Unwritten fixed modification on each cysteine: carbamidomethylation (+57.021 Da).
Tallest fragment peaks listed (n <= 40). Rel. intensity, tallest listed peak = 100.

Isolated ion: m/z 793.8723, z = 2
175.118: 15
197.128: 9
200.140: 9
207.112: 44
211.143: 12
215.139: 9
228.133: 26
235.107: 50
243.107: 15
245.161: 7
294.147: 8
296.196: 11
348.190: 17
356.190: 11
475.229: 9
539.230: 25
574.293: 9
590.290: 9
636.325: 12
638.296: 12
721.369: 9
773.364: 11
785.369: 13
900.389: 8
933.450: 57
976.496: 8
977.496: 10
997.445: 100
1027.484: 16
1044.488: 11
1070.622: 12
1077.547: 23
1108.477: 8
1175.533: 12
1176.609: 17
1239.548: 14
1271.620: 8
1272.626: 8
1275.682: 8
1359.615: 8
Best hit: AYLNQPDFVNMM(+15.99)K
How sure: 90%
Alternatives: AYLNQPDFVNM(+15.99)MK (5%)
PTMs: oxidation on M12
Formula: C70H107N17O21S2
Monoisotopic mass: 1585.7269 Da
Error: +2.0 ppm
Share of listed intensity explained: 65%
Backbone bonds with an ion: 8 of 12
Order taken from the database: A1-Y2, N4-Q5, N10-M11, M12-K13
Fragment matches, assuming the first:
- y8, 997.445
- y8-CH4SO, 933.450
- b2, 235.107
- a2, 207.112
- int. LN, 228.133
- y4, 539.230
- b3, 348.190
- int. NQ, 243.107
- y10, 1239.548
- y6, 785.369
- y5, 638.296
- int. LNQ, 356.190
- y6-CH4SO, 721.369
- y4-CH4SO, 475.229
- int. LN-CO, 200.140
- b5, 590.290
- y7, 900.389
- y9-NH3, 1108.477
- y2, 294.147

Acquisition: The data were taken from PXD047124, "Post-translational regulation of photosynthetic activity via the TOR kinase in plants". The origin of the sample is Nicotiana benthamiana. Sample conditions: material: leaf; treatment: biotin labelling; extract: streptavidin enrichment of biotinylated proteins. Protease: trypsin. Instrument: Q Exactive (fragmentation by HCD).